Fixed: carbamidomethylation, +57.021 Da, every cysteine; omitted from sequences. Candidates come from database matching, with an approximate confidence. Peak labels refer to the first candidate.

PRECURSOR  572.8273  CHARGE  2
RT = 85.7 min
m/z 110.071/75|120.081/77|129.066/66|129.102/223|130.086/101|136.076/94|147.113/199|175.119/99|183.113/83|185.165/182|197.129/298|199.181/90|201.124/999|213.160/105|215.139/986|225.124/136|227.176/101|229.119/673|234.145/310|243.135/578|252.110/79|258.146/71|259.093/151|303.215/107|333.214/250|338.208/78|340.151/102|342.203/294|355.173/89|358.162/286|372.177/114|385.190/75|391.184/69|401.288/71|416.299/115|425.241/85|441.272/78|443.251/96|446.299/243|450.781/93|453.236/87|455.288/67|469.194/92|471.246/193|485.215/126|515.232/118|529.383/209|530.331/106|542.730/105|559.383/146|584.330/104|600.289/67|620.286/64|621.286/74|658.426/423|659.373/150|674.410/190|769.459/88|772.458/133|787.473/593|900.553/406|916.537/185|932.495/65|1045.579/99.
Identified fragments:
147.113 y1 +K
234.145 y2 +S
333.214 y3 +V
446.299 y4 +L
559.383 y5 +I
674.410 y6 +D
916.537 y8 +EL
1045.579 y9 +E
229.119 b2 +VE
358.162 b3 +E
471.246 b4 +L
129.102 y1-18
130.086 y1-17
340.151 b3-18
453.236 b4-18
201.124 a2
443.251 a4
342.203 internal-LDI
372.177 internal-EEL
441.272 internal-DILV
455.288 internal-LDIL
Top candidate: VEELDILVSK
Assignment confidence: very high
Elemental formula: C51H89N11O18
Error: +1.2 ppm
Explained intensity: 41%
Bonds covered: 9 of 9
Taxon: Fusobacterium nucleatum

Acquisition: The sample originates from Fusobacterium nucleatum subsp. nucleatum ATCC 23726. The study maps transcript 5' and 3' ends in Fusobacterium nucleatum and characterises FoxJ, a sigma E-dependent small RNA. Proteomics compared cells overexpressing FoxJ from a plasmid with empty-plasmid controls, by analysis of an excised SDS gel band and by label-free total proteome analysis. Sample details: strain: ATCC 23726; material: cells; genome: NZ_CP028109.1. The peptides result from digestion with trypsin. Instrument and fragmentation method: Orbitrap Fusion, HCD.